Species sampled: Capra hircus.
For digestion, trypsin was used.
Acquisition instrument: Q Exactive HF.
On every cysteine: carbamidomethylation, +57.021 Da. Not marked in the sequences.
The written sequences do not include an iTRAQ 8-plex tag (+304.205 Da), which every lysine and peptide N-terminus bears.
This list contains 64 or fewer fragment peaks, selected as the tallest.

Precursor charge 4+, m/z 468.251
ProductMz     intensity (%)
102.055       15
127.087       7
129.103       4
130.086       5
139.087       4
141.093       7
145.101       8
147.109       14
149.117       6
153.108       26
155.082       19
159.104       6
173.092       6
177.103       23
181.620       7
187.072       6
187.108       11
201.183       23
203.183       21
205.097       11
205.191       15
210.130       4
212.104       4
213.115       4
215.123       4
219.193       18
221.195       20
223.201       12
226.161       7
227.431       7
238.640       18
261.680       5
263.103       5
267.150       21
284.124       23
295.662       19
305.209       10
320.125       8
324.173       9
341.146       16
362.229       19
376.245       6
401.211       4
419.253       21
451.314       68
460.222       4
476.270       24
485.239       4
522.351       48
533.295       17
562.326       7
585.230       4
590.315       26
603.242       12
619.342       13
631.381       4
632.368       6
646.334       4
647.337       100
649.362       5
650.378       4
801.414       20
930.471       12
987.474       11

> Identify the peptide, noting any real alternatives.
GGGGGGPGEGFDVAK
Assignment confidence: 0.99
Close rivals: none

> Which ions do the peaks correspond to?
y1+	451.314
y1++	226.161
y2+	522.351
y2++	261.680
b1+	362.229
b2+	419.253
b3+	476.270
b4+	533.295
b5+	590.315
b6+	647.337
b8+	801.414
b10+	987.474
a6+	619.342
internal GP-CO	127.087
internal GP	155.082
internal GF-CO	177.103
internal GE	187.072
internal GF	205.097
internal FD	263.103
internal PGE	284.124
internal GFD	320.125
internal GPGE	341.146
immonium E	102.055
cleaved tag	305.209

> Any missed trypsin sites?
Missed sites: 0.

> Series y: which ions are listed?
y1 and y2.